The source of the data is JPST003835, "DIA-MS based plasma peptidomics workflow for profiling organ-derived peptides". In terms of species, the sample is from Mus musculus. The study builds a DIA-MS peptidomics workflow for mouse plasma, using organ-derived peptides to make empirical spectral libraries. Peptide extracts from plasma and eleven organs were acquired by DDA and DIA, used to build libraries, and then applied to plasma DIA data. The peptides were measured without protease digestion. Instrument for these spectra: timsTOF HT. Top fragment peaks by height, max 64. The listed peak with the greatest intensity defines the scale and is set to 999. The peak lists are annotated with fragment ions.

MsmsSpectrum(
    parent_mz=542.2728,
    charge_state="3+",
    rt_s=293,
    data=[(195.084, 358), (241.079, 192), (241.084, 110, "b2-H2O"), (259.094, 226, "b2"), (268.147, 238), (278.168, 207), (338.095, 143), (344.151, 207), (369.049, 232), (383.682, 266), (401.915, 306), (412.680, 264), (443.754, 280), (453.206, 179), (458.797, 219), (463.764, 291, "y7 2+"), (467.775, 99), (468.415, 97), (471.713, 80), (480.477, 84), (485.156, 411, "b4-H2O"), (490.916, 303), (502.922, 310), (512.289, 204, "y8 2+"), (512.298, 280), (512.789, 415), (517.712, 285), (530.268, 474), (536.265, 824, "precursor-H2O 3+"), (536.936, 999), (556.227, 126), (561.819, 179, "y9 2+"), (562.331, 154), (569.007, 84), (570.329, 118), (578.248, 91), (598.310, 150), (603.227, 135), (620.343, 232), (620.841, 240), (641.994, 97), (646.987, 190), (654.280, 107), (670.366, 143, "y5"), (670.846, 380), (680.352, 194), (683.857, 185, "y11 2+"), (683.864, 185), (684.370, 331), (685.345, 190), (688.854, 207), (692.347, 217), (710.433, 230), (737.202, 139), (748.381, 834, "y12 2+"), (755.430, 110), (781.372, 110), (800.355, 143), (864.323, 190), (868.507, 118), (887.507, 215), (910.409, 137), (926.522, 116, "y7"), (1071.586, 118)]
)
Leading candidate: EEEDVPKQKERTH - 99%
Mods: none
Precursor error: +7.0 ppm
Share of listed intensity explained: 24%
Bonds covered: 6 of 12
From protein: Large ribosomal subunit protein bL12m (Mrpl12, Q9DB15)
Residues: 120-132
Taxon: Mus musculus
Neutral mass: 1623.797 Da
Stretches of unproven order: E3-D4, K7-Q8, K9-H13